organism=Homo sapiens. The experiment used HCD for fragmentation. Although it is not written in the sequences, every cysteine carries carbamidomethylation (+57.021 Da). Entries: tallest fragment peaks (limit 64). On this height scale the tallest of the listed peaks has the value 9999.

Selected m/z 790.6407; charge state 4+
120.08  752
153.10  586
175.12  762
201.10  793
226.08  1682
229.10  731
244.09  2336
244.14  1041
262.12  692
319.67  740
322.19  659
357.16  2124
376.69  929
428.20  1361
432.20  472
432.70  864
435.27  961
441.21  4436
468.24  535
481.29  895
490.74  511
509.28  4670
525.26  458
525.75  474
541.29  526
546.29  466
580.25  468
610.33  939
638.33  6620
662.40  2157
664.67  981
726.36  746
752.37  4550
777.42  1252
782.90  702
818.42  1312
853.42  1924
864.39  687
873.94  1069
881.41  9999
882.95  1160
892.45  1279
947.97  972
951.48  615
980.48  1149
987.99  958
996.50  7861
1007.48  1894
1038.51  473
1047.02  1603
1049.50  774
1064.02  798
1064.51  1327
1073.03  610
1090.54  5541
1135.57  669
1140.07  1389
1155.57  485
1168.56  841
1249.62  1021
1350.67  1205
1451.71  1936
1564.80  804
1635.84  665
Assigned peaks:
| m/z | ion |
|---|---|
| 175.12 | y1 |
| 322.19 | y2 |
| 435.27 | y3 |
| 662.40 | y5 |
| 777.42 | y6 |
| 892.45 | y7 |
| 1007.48 | y8 |
| 1135.57 | y9 |
| 1249.62 | y10 |
| 1350.67 | y11 |
| 1451.71 | y12 |
| 726.36 | y12(2+) |
| 1564.80 | y13 |
| 782.90 | y13(2+) |
| 1635.84 | y14 |
| 818.42 | y14(2+) |
| 947.97 | y16(2+) |
| 996.50 | y17(2+) |
| 664.67 | y17(3+) |
| 1047.02 | y18(2+) |
| 1090.54 | y19(2+) |
| 1140.07 | y20(2+) |
| 244.14 | b2 |
| 509.28 | b5 |
| 638.33 | b6 |
| 319.67 | b6(2+) |
| 752.37 | b7 |
| 376.69 | b7(2+) |
| 881.41 | b8 |
| 441.21 | b8(2+) |
| 980.48 | b9 |
| 490.74 | b9(2+) |
| 1168.56 | b11 |
| 873.94 | y15-NH3(2+) |
| 987.99 | y17-NH3(2+) |
| 1038.51 | y18-NH3(2+) |
| 864.39 | b8-NH3 |
| 432.20 | b8-H2O(2+) |
| 432.70 | b8-NH3(2+) |
| 1049.50 | b10-H2O |
| 525.26 | b10-H2O(2+) |
| 525.75 | b10-NH3(2+) |
| 481.29 | a5 |
| 610.33 | a6 |
| 853.42 | a8 |
| 201.10 | internal-PM-CO |
| 226.08 | internal-EN-H2O |
| 229.10 | internal-PM |
| 244.09 | internal-EN |
| 357.16 | internal-PMQ |
| 428.20 | internal-PMQA |
| 120.08 | imm(F) |
Match: RSPPAENEVSTPMQALTTNKDDDNILFR
Certainty: firm
Mods: none
Precursor error: +1.1 ppm
Source protein: Interleukin-6 receptor subunit alpha (IL6R, P08887)